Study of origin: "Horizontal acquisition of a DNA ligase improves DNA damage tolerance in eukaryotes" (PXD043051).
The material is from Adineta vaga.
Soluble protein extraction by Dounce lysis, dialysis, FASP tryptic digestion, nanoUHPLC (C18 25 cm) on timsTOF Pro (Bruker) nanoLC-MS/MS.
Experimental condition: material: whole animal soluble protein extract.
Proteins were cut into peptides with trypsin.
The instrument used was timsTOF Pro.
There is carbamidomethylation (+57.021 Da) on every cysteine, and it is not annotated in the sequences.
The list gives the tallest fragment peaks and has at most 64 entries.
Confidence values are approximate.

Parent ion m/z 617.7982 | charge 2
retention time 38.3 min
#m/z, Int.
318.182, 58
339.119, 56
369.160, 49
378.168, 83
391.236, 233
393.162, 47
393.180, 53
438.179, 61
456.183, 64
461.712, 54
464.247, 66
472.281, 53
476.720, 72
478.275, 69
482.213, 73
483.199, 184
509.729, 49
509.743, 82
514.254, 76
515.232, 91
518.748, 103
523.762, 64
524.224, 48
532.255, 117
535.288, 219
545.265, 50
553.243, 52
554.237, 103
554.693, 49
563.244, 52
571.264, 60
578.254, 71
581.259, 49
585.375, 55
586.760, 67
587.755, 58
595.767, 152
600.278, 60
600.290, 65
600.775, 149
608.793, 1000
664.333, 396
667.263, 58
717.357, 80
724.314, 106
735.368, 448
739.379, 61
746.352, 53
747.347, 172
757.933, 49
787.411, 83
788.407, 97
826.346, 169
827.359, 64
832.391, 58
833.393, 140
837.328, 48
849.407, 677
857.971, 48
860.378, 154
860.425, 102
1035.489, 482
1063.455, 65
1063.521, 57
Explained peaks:
391.236  y3
478.275  y4
535.288  y5
664.333  y6
735.368  y7
849.407  y8
1035.489  y9
571.264  b5
717.357  y7-H2O
832.391  y8-NH3
509.729  y9-NH3²⁺
545.265  y10-NH3²⁺
369.160  b3-NH3
482.213  b4-H2O
483.199  b4-NH3
554.237  b5-NH3
826.346  b8-H2O
608.793  precursor-H2O²⁺
Top candidate: QAWNAEGSPFK
Posterior probability: 0.99
Calculated monoisotopic mass: 1233.5778 Da
Precursor error: +3.2 ppm
Share of listed intensity explained: 56%
Bond coverage: 7 of 10
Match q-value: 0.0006
Measured neutral mass: 1233.582 Da
Order taken from the database: Q1-A2, P9-K11